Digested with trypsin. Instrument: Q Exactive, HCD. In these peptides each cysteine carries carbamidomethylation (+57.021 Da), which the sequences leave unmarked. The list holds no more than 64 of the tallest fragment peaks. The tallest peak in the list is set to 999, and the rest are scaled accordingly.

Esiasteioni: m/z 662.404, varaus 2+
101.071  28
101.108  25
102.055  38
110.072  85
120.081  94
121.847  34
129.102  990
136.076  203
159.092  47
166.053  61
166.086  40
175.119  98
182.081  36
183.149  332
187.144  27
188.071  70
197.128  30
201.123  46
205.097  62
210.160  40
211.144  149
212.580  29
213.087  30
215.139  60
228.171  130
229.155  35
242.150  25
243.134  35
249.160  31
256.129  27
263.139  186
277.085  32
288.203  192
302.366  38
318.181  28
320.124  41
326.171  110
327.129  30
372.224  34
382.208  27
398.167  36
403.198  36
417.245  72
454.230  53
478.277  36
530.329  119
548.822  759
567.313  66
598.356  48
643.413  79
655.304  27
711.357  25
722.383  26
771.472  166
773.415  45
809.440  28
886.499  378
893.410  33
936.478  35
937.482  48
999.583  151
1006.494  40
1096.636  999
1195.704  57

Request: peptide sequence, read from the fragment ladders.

At charge 2+, a precursor m/z of 662.404 gives a neutral mass of 1322.793 Da.

y fragments, read from the C-terminus, starting with one water and one proton (19.018):
y1 175.119: +156.101 = R
y2 288.203: +113.084 = L/I
y3 417.245: +129.042 = E
y4 530.329: +113.084 = L/I
y5 643.413: +113.084 = L/I
y6 771.472: +128.059 = Q
y7 886.499: +115.027 = D
y8 999.583: +113.084 = L/I
y9 1096.636: +97.053 = P
y10 1195.704: +99.068 = V
Mass difference, last y ion to MH+: 128.10 = K

Calculated mass 1322.792 Da; matched peptide KVPLDQLIELR. Caveat: nothing in these steps tells L from I.

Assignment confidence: 99%
Annotation: imm(Q) 101.071, a1+ 101.108, imm(E) 102.055, y1+ 175.119, int(VP) 197.128, b2-H2O+ 210.160, b2-NH3+ 211.144, int(IE-CO) 215.139, b2+ 228.171, int(QL) 242.150, int(IE) 243.134, y2+ 288.203, int(PLD) 326.171, y3+ 417.245, int(PLDQ) 454.230, y4+ 530.329, y9++ 548.822, int(PLDQL) 567.313, y10++ 598.356, y5+ 643.413, y6+ 771.472, y7+ 886.499, y8+ 999.583, y9+ 1096.636, y10+ 1195.704